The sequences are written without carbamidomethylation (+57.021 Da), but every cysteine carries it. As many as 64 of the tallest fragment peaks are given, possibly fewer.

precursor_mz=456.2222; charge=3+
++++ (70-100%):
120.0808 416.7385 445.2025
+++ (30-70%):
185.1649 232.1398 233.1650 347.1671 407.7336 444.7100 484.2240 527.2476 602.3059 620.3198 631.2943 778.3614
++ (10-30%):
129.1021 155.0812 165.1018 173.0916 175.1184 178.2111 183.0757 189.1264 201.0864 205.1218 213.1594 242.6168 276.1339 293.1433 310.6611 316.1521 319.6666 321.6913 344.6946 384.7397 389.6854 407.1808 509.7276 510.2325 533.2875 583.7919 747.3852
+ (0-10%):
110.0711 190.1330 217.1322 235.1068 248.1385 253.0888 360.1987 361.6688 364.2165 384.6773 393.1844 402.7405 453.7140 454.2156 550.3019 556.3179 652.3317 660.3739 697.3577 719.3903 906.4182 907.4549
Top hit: EALFQFFHN[+0.9840]GR (firm, 99%)
Formula: C64H87N17O17
Mass error: -1.3 ppm
Intensity explained: 46%
Bonds covered: 9 of 10
Precursor neutral mass: 1365.645 Da
Order not shown by the fragments: E1-A2
Marked peaks: 110.0711 immonium H, 120.0808 immonium F, 173.0916 a2+, 175.1184 y1+, 183.0757 b2-H2O+, 201.0864 b2+, 232.1398 y2+, 242.6168 y4++, 248.1385 int(FQ-CO), 276.1339 int(FQ), 316.1521 y5++, 347.1671 y3+, 389.6854 y6++, 445.2025 y7-NH3++, 453.7140 y7++, 454.2156 y7++ iso1, 484.2240 y4+, 527.2476 y8++, 583.7919 y9++, 631.2943 y5+, 778.3614 y6+, 906.4182 y7+

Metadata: Sample conditions: run type: standard; material: synthetic tryptic peptide pool. Instrument used: Orbitrap Fusion ETD. Fragmentation used: HCD. No biological sample was used; the peptides were synthesised.